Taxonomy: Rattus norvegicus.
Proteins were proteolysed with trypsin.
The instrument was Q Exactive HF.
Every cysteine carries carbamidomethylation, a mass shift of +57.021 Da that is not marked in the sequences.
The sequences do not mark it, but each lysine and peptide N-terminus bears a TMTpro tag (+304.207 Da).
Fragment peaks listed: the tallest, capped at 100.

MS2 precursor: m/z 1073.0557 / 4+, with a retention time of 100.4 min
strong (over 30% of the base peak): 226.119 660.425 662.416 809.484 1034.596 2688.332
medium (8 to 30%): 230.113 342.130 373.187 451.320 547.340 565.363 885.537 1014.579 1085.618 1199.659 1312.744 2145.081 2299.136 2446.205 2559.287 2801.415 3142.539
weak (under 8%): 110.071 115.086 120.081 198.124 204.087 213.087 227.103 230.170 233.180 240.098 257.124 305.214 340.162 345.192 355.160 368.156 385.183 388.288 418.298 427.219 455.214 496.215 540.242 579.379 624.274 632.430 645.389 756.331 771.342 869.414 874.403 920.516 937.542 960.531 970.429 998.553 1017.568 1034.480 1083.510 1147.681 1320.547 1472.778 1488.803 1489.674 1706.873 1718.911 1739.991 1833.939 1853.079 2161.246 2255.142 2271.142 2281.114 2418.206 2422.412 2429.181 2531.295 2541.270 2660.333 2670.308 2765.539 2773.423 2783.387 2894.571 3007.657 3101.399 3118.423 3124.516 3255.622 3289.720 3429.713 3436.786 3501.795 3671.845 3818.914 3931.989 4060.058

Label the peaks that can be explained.
mz,ion
451.320,y1
565.363,y2
662.416,y3
809.484,y4
937.542,y5
1034.596,y6
1147.681,y7
1488.803,y10
418.298,b1
547.340,b2
660.425,b3
885.537,b5
1014.579,b6
1085.618,b7
1199.659,b8
1312.744,b9
1472.778,b10
1718.911,b12
1833.939,b13
2299.136,b17
2446.205,b18
2559.287,b19
2688.332,b20
2801.415,b21
3142.539,b24
3255.622,b25
645.389,y3-NH3
920.516,y5-NH3
1017.568,y6-NH3
2281.114,b17-H2O
2429.181,b18-NH3
2541.270,b19-H2O
2670.308,b20-H2O
2783.387,b21-H2O
3124.516,b24-H2O
632.430,a3
2271.142,a17
2418.206,a18
2531.295,a19
2660.333,a20
2773.423,a21
198.124,internal-PQ-CO
226.119,internal-PQ
227.103,internal-PE
342.130,internal-PED
355.160,internal-PQE
373.187,internal-PQF
455.214,internal-LPED
540.242,internal-PQEAN
110.071,imm. H
120.081,imm. F
305.214,intact tag

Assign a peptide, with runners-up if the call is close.
LELPQEANLCFVDVDNHFIELPEDLPQFPNK
Match probability: 99%
Alternative assignments: nothing close